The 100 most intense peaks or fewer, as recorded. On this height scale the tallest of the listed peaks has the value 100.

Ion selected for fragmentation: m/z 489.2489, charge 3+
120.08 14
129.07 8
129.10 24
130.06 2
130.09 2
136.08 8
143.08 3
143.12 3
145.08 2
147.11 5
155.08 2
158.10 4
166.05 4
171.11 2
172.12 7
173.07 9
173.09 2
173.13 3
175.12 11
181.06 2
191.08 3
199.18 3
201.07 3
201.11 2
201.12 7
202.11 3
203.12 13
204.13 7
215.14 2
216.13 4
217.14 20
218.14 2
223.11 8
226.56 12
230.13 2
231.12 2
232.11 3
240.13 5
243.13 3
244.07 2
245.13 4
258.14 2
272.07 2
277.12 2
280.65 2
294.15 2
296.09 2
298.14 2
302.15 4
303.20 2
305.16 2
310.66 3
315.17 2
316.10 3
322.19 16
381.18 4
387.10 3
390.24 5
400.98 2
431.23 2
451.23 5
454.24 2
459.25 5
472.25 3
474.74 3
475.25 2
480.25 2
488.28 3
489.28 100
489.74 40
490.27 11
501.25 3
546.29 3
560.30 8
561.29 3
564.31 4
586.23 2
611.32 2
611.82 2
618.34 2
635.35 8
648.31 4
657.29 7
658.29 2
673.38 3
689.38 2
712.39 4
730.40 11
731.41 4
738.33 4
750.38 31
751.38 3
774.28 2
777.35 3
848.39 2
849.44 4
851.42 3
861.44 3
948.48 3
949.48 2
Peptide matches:
1. KGEWFEAEVSVGK, strong, 90%
Formula: C67H100N16O21
Monoisotopic mass: 1464.7249 Da
Intensity explained: 14%
Source protein: Desulfoferrodoxin ferrous iron-binding domain protein (Ferpe_0521, H9UAW6)
Position in protein: 28-40
Neutral mass: 1464.725 Da
Fragment assignments:
120.08,Imm-F
129.10,y1-H2O
130.09,y1-NH3
147.11,y1
204.13,y2
298.14,b3-NH3
303.20,y3
315.17,b3
390.24,y4
474.74,y9-NH3 2+
501.25,b4
618.34,y6
648.31,b5
689.38,y7
777.35,b6
848.39,b7
948.48,y9-NH3
949.48,y9-NH3 M+1

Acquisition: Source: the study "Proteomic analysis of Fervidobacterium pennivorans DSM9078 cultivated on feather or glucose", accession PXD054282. Sample organism: Fervidobacterium pennivorans DSM 9078. Experimental condition: strain: DSM 9078; genome: CP003260. The proteins had been digested by trypsin. For these measurements the instrument was Orbitrap Exploris 480.